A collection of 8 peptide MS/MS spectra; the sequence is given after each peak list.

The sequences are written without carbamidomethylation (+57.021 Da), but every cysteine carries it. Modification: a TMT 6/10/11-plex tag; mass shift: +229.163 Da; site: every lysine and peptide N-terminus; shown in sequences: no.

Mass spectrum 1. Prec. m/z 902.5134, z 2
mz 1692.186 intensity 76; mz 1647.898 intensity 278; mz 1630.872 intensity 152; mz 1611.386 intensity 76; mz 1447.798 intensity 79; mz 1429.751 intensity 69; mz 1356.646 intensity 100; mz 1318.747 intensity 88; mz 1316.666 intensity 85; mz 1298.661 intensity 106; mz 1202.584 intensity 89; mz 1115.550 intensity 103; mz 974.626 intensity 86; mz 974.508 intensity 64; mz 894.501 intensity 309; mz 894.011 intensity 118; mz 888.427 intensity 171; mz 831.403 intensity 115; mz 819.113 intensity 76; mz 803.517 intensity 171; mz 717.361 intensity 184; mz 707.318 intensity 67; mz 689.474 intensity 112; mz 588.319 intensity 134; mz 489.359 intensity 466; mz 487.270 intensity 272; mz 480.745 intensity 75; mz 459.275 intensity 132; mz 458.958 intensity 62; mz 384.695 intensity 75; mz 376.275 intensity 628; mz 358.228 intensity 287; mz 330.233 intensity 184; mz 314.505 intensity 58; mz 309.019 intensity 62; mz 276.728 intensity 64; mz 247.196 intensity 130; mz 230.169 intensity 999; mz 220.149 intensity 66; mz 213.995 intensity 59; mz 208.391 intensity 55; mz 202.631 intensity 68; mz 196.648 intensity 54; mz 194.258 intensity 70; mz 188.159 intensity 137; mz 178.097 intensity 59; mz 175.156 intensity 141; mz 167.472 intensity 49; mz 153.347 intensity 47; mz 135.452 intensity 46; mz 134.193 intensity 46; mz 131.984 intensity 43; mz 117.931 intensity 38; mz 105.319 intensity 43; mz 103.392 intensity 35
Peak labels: 376.275 (y1 +K), 489.359 (y2 +L), 689.474 (y4 +SI), 803.517 (y5 +N), 358.228 (b1 +Q), 487.270 (b2 +E), 588.319 (b3 +T), 717.361 (b4 +E), 831.403 (b5 +N), 888.427 (b6 +G), 1115.550 (b8 +LN), 1202.584 (b9 +S), 330.233 (a1), 459.275 (a2), 230.169 (tag ion)
Candidate peptides:
1. QETENGLNSILK (0.99)
Modifications: only the fixed ones; Molecular formula: C72[13C]8H136N18[15N]2O26; Monoisotopic mass: 1803.0144 Da; Matched intensity: 54%; Bonds covered: 11 of 11; From protein: Nesprin-2 (Syne2, Q6ZWQ0); Protein's organism: Mus musculus

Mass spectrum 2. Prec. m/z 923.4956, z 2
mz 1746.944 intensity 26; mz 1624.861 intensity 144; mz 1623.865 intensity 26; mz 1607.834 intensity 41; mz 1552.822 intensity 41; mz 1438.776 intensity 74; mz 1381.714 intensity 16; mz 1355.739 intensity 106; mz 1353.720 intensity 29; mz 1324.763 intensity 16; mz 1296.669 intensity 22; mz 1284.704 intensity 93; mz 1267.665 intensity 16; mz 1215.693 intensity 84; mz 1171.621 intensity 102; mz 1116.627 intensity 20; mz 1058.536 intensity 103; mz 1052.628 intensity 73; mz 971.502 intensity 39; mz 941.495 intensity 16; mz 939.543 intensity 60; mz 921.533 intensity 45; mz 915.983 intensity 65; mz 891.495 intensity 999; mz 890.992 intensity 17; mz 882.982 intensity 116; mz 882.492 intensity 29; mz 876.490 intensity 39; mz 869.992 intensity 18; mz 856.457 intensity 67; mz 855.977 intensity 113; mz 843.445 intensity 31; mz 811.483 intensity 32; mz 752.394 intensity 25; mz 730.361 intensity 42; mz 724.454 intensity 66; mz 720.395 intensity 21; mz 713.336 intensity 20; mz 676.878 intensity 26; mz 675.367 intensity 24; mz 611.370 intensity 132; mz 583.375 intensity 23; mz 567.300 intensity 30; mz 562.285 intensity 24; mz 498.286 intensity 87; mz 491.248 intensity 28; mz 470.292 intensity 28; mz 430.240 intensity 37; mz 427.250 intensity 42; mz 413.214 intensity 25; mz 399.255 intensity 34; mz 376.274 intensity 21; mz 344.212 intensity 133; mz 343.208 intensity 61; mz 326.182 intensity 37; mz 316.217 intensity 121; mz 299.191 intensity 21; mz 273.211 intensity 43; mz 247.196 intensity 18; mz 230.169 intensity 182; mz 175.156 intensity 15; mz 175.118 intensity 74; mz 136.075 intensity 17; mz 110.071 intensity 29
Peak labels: 175.118 (y1 +R), 343.208 (y3 +PA), 430.240 (y4 +S), 567.300 (y5 +H), 730.361 (y6 +Y), 843.445 (y7 +L), 971.502 (y8 +Q), 1058.536 (y9 +S), 1171.621 (y10 +L), 1284.704 (y11 +L), 1355.739 (y12 +A), 344.212 (b1 +N), 491.248 (b2 +M(ox)), 562.285 (b3 +A), 675.367 (b4 +L), 1116.627 (b8), 752.394 (b11^2 +YHS), 326.182 (y3-NH3), 413.214 (y4-NH3), 713.336 (y6-NH3), 1438.776 (y13-CH4SO), 427.250 (b2-CH4SO), 498.286 (b3-CH4SO), 611.370 (b4-CH4SO), 724.454 (b5-CH4SO), 811.483 (b6-CH4SO), 939.543 (b7-CH4SO), 1052.628 (b8-CH4SO), 1215.693 (b9-CH4SO), 316.217 (a1), 891.495 (precursor-CH4SO^2), 110.071 (imm(H)), 136.075 (imm(Y)), 230.169 (tag ion)
Candidate peptides:
1. NM(ox)ALLSQLYHSPAR (0.99)
Modifications: oxidation on M2; Molecular formula: C78[13C]4H133N22[15N]O23S; Monoisotopic mass: 1844.9770 Da; Matched intensity: 73%; Bonds covered: 12 of 13; From protein: ELAV-like protein 1 (Elavl1, P70372); Protein's organism: Mus musculus

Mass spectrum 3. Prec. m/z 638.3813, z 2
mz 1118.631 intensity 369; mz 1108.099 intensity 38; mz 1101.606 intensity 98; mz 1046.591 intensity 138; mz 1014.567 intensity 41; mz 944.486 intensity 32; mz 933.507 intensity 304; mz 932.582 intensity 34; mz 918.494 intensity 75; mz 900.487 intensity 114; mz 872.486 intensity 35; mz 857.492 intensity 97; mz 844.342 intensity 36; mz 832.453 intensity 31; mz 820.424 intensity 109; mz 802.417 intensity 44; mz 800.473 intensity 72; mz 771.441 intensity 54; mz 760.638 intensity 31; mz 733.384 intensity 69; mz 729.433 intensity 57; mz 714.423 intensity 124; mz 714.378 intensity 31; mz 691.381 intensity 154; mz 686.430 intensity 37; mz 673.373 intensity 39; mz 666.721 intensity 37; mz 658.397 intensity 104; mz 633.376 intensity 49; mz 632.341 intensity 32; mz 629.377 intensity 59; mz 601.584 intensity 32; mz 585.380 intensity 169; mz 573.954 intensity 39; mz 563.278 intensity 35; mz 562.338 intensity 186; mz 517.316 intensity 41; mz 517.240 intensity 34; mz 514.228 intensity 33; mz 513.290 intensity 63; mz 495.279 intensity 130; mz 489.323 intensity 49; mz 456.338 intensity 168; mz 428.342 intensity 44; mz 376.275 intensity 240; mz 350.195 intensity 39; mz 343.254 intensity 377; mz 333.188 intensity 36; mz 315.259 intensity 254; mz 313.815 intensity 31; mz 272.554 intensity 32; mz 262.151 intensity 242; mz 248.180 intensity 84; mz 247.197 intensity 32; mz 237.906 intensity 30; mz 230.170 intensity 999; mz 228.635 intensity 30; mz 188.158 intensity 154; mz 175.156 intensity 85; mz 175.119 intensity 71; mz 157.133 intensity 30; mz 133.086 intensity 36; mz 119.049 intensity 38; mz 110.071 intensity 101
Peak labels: 376.275 (y1 +K), 562.338 (y3 +GE), 691.381 (y4 +E), 820.424 (y5 +E), 933.507 (y6 +L), 343.254 (b1 +L), 456.338 (b2 +L), 585.380 (b3 +E), 714.423 (b4 +E), 771.441 (b5 +G), 900.487 (b6 +E), 673.373 (y4-H2O), 802.417 (y5-H2O), 315.259 (a1), 428.342 (a2), 686.430 (a4), 872.486 (a6), 629.377 (precursor-H2O^2), 230.170 (tag ion)
Candidate peptides:
1. LLEEGEK (0.95)
Modifications: only the fixed ones; Molecular formula: C51[13C]8H100N10[15N]2O18; Monoisotopic mass: 1274.7488 Da; Matched intensity: 54%; Bonds covered: 6 of 6; From protein: WD repeat and FYVE domain-containing protein 3 (Wdfy3, Q6VNB8); Protein's organism: Mus musculus

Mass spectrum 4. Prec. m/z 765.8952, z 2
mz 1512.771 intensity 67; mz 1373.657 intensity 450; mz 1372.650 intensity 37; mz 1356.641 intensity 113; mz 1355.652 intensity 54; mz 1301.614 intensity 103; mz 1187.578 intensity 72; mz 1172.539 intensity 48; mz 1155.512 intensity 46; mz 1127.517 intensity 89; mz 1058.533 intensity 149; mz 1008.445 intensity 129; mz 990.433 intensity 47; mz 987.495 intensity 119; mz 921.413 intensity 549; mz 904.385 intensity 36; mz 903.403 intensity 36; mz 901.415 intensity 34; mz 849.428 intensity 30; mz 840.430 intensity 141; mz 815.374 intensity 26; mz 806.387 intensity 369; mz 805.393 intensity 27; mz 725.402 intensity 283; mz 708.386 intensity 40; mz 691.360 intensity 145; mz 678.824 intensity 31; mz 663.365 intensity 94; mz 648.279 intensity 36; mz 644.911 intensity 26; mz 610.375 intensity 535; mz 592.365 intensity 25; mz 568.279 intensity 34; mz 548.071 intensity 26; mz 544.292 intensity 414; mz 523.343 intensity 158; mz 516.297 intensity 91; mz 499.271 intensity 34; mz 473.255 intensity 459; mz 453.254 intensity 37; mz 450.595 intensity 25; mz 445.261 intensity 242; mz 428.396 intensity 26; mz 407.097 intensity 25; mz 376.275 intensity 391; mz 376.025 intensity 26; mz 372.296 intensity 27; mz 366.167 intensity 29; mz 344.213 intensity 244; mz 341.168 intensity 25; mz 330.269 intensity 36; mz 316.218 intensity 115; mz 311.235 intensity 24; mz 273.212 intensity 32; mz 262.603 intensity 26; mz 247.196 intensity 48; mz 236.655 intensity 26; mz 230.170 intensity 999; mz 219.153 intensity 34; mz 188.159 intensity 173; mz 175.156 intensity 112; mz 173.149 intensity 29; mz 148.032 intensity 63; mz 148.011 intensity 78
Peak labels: 376.275 (y1 +K), 523.343 (y2 +F), 610.375 (y3 +S), 725.402 (y4 +D), 840.430 (y5 +D), 987.495 (y6 +F), 1058.533 (y7 +A), 1187.578 (y8 +E), 344.213 (b1 +N), 473.255 (b2 +E), 544.292 (b3 +A), 691.360 (b4 +F), 806.387 (b5 +D), 921.413 (b6 +D), 1008.445 (b7 +S), 1155.512 (b8 +F), 592.365 (y3-H2O), 903.403 (b6-H2O), 904.385 (b6-NH3), 990.433 (b7-H2O), 316.218 (a1), 445.261 (a2), 516.297 (a3), 663.365 (a4), 1127.517 (a8), 230.170 (tag ion)
Candidate peptides:
1. NEAFDDSFK (0.99)
Modifications: only the fixed ones; Molecular formula: C63[13C]8H105N13[15N]2O22; Monoisotopic mass: 1529.7768 Da; Matched intensity: 74%; Bonds covered: 8 of 8; From protein: Nesprin-2 (Syne2, Q6ZWQ0); Protein's organism: Mus musculus

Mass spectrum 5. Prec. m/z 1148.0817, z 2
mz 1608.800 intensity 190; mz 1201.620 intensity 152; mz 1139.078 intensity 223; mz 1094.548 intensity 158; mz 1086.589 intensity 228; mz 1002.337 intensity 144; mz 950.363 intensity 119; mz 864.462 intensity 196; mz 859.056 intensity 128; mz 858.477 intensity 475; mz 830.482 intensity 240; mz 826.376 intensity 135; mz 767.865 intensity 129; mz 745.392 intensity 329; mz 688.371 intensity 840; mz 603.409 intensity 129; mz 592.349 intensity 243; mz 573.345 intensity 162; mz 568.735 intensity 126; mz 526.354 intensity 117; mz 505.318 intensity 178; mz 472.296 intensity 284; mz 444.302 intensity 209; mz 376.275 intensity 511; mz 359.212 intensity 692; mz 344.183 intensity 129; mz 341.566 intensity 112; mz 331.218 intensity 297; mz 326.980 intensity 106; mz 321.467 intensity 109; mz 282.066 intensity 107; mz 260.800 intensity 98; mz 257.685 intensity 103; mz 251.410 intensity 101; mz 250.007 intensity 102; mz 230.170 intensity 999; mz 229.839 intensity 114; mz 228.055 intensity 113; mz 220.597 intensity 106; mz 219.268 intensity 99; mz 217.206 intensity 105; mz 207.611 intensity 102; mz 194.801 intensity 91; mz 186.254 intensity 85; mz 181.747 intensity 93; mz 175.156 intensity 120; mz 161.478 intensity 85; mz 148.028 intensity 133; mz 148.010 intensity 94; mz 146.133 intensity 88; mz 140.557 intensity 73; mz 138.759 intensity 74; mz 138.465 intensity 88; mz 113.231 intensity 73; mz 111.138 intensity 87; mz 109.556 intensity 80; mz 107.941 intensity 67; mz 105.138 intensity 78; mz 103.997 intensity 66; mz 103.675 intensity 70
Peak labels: 376.275 (y1 +K), 505.318 (y2 +E), 592.349 (y3 +S), 864.462 (y6 +GTN), 1094.548 (y8 +ET), 359.212 (b1 +E), 472.296 (b2 +L), 573.345 (b3 +T), 688.371 (b4 +D), 745.392 (b5 +G), 858.477 (b6 +L), 1086.589 (b8 +VE), 1201.620 (b9 +D), 331.218 (a1), 444.302 (a2), 830.482 (a6), 1139.078 (precursor-H2O^2), 230.170 (tag ion)
Candidate peptides:
1. ELTDGLVEDETGTNSEK (0.99)
Modifications: only the fixed ones; Molecular formula: C90[13C]8H161N21[15N]2O39; Monoisotopic mass: 2294.1531 Da; Matched intensity: 59%; Bonds covered: 12 of 16; From protein: Solute carrier family 12 member 3 (Slc12a3, P59158); Protein's organism: Mus musculus

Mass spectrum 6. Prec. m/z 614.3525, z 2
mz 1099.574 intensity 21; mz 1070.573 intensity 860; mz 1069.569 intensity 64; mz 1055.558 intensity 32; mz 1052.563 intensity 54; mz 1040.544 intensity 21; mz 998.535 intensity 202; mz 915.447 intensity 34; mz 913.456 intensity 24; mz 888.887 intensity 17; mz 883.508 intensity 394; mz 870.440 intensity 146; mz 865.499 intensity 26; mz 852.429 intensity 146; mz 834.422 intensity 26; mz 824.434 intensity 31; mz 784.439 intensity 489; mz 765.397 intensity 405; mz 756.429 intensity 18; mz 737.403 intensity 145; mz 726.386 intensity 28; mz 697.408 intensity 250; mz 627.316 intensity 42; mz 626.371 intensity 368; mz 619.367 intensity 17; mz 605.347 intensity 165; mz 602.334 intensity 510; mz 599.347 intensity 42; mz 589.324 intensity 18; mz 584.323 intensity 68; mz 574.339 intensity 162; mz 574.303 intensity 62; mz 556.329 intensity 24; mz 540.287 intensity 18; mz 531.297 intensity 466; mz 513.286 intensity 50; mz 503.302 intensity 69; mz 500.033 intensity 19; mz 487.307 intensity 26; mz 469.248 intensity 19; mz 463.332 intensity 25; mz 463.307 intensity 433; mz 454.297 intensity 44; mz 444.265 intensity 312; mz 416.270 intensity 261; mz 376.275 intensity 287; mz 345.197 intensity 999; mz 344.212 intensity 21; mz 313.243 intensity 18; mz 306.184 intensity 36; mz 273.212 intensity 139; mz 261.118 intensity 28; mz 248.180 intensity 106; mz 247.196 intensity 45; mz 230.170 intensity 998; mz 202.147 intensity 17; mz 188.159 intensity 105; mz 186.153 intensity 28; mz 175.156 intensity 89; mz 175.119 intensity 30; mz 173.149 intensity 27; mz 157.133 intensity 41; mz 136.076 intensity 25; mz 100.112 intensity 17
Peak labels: 376.275 (y1 +K), 463.307 (y2 +S), 626.371 (y3 +Y), 697.408 (y4 +A), 784.439 (y5 +S), 883.508 (y6 +V), 345.197 (b1 +D), 444.265 (b2 +V), 531.297 (b3 +S), 602.334 (b4 +A), 765.397 (b5 +Y), 852.429 (b6 +S), 865.499 (y6-H2O), 513.286 (b3-H2O), 584.323 (b4-H2O), 834.422 (b6-H2O), 416.270 (a2), 503.302 (a3), 574.339 (a4), 737.403 (a5), 824.434 (a6), 605.347 (precursor-H2O^2), 136.076 (imm(Y)), 230.170 (tag ion)
Candidate peptides:
1. DVSAYSK (0.99)
Modifications: only the fixed ones; Molecular formula: C49[13C]8H92N10[15N]2O17; Monoisotopic mass: 1226.6912 Da; Matched intensity: 73%; Bonds covered: 6 of 6; From protein: Plectin (Plec, Q9QXS1); Protein's organism: Mus musculus

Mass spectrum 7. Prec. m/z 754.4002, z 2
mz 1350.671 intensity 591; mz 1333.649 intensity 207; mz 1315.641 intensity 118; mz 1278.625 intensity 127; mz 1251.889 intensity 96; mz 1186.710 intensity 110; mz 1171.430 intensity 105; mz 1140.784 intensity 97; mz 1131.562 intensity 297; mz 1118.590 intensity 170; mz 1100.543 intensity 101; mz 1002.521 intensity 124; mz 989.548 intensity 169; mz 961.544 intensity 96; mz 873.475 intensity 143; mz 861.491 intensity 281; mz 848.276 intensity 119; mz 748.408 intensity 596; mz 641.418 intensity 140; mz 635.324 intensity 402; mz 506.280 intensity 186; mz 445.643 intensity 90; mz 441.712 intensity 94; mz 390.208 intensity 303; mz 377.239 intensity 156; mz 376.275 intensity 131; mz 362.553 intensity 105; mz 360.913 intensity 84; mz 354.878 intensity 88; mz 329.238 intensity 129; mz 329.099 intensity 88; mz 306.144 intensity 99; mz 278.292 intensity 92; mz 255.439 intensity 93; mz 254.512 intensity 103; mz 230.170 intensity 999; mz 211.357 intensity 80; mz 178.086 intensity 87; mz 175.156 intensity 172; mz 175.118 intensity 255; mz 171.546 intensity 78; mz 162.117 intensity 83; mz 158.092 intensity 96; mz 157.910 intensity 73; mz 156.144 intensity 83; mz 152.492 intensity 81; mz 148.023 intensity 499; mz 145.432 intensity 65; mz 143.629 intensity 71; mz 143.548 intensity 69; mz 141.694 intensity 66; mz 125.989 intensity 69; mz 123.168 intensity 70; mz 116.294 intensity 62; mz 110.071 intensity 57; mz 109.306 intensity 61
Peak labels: 175.118 (y1 +R), 390.208 (y4 +AGS), 873.475 (y8), 1002.521 (y9 +E), 1131.562 (y10 +E), 377.239 (b1 +F), 506.280 (b2 +E), 635.324 (b3 +E), 748.408 (b4 +I), 861.491 (b5 +L), 989.548 (b6 +Q), 1118.590 (b7 +E), 158.092 (y1-NH3), 230.170 (tag ion)
Candidate peptides:
1. FEEILQEAGSR (0.99)
Modifications: only the fixed ones; Molecular formula: C63[13C]4H107N16[15N]O22; Monoisotopic mass: 1506.7881 Da; Matched intensity: 46%; Bonds covered: 8 of 10; From protein: Anion exchange protein 2 (Slc4a2, P13808); Protein's organism: Mus musculus

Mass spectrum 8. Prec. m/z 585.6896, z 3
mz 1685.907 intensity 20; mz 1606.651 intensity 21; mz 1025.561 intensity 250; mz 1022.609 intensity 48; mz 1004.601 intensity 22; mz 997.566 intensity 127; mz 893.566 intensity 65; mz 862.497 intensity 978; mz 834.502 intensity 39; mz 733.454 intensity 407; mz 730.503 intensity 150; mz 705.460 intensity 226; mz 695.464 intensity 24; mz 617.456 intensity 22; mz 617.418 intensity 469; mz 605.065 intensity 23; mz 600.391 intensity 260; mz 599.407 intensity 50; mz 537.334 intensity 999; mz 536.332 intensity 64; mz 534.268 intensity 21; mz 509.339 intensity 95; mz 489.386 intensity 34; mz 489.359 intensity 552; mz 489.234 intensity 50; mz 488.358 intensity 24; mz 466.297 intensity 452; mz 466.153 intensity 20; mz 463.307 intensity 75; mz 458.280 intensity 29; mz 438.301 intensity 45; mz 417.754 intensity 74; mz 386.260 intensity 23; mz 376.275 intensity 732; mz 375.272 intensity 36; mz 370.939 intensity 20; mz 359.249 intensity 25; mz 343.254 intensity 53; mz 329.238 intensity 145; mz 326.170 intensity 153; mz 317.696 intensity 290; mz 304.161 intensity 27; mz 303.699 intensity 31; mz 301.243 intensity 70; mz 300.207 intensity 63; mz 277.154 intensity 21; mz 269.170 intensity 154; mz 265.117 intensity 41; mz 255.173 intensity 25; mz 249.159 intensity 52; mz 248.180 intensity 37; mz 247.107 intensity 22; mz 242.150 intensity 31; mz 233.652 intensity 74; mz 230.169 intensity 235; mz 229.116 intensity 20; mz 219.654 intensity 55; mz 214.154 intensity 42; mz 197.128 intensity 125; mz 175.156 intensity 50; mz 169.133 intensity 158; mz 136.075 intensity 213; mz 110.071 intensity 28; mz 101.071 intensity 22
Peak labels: 376.275 (y1 +K), 489.359 (y2 +I), 617.418 (y3 +Q), 730.503 (y4 +L), 893.566 (y5 +Y), 1022.609 (y6 +E), 329.238 (b1 +V), 466.297 (b2 +H), 233.652 (b2^2), 537.334 (b3 +A), 269.170 (b3^2), 317.696 (b4^2 +P), 733.454 (b5 +V), 862.497 (b6 +E), 1025.561 (b7 +Y), 359.249 (y1-NH3), 599.407 (y3-H2O), 600.391 (y3-NH3), 1004.601 (y6-H2O), 301.243 (a1), 438.301 (a2), 509.339 (a3), 705.460 (a5), 834.502 (a6), 997.566 (a7), 169.133 (internal-PV-CO), 197.128 (internal-PV), 214.154 (internal-LQ-CO), 229.116 (internal-VE), 242.150 (internal-LQ), 249.159 (internal-YL-CO), 277.154 (internal-YL), 326.170 (internal-PVE), 489.234 (internal-PVEY), 101.071 (imm(Q)), 110.071 (imm(H)), 136.075 (imm(Y)), 230.169 (tag ion)
Candidate peptides:
1. VHAPVEYLQIK (0.99)
Modifications: only the fixed ones; Molecular formula: C77[13C]8H137N17[15N]2O20; Monoisotopic mass: 1754.0496 Da; Matched intensity: 89%; Bonds covered: 10 of 10

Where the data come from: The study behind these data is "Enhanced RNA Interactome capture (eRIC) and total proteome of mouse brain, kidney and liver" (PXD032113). Species of origin: Mus musculus. enzyme=trypsin. The peptides were measured on Orbitrap Fusion Lumos.